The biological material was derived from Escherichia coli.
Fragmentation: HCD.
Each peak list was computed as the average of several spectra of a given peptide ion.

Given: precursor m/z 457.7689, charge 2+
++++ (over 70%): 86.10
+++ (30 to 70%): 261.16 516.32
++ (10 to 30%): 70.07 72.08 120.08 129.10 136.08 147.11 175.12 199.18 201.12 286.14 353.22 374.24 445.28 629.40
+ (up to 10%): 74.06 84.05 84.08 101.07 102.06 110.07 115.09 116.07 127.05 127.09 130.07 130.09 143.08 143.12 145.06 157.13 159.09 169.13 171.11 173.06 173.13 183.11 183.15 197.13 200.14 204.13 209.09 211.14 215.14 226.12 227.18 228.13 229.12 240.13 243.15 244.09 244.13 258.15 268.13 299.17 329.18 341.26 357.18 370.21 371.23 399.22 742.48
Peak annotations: 84.08 is imm K-NH3, 86.10 is imm L/I, 115.09 is int. AA-CO, 129.10 is y1-H2O, 130.09 is y1-NH3, 143.08 is int. AA, 145.06 is a2, 147.11 is y1, 173.06 is b2, 199.18 is int. LI-CO, 200.14 is int. IN-CO, 201.12 is int. DL-CO, 227.18 is int. LI, 228.13 is int. IN, 229.12 is int. DL, 243.15 is y2-H2O, 244.13 is y2-NH3, 258.15 is a3, 261.16 is y2, 268.13 is b3-H2O, 286.14 is b3, 299.17 is int. AIN, 370.21 is int. AAIN, 371.23 is a4, 374.24 is y3, 399.22 is b4, 445.28 is y4, 516.32 is y5, 629.40 is y6, 742.48 is y7
Call: GDLIAAINK
Posterior probability: 99%
Elemental formula: C40H71N11O13
Calculated monoisotopic mass: 913.5233 Da
Protein: Nitrite reductase (NADH) large subunit (nirB, P08201)
Location: 433-441
Protein's organism: Escherichia coli
Order not fixed by the main ion series: G1-D2